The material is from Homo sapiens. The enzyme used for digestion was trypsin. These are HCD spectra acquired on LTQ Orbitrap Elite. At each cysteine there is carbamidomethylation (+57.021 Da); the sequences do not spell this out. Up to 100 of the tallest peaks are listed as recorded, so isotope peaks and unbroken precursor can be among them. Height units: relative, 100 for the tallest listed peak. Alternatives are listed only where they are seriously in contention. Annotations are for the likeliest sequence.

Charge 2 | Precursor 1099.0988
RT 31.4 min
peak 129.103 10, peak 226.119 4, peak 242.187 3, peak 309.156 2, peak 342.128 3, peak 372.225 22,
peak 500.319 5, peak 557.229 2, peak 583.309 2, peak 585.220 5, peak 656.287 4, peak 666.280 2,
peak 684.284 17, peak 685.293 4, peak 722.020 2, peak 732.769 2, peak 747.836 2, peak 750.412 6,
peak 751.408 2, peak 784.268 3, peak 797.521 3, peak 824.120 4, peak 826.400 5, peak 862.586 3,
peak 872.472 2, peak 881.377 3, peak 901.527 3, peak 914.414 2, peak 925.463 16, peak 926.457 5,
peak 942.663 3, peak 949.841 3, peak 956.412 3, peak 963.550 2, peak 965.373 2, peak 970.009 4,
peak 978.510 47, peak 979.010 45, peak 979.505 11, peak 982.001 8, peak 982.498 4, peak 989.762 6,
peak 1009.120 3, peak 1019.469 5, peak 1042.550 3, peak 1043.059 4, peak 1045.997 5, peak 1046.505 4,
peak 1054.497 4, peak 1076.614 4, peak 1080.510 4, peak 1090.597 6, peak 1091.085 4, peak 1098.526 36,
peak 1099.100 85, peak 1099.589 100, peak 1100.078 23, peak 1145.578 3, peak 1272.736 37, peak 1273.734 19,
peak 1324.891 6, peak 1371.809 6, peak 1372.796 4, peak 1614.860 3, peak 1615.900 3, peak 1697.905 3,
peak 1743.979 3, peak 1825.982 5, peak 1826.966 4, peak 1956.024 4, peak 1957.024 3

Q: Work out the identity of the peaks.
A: 129.103 is y1-18, 226.119 is internal-PQ, 242.187 is b2, 342.128 is internal-PDE, 372.225 is y3, 500.319 is y4, 583.309 is b5, 585.220 is internal-PDEGGE, 750.412 is y6, 751.408 is y6 M+1, 826.400 is b8, 872.472 is y16^2, 925.463 is b9, 970.009 is y18-17^2, 978.510 is y18^2, 979.010 is y18^2 M+1, 979.505 is y18^2 M+2, 1042.550 is y19^2, 1043.059 is y19^2 M+1, 1076.614 is y9, 1090.597 is p-17^2, 1099.100 is p^2, 1272.736 is y11, 1273.734 is y11 M+1, 1371.809 is y12, 1614.860 is y15, 1697.905 is b16, 1825.982 is b17, 1956.024 is y18, 1957.024 is y18 M+1

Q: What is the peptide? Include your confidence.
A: LKPDEGGEVPVLNVSYKPQK [0.99]

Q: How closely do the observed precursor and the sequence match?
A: Calculated m/z 1099.0968 implies an error of +1.8 ppm.

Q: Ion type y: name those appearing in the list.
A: y3, y4, y6, y9, y11, y12, y15, y16, y18 and y19.

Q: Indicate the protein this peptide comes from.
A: ATP-binding cassette sub-family E member 1 (ABCE1, P61221), residues 396 to 415.

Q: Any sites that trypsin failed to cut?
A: None were missed.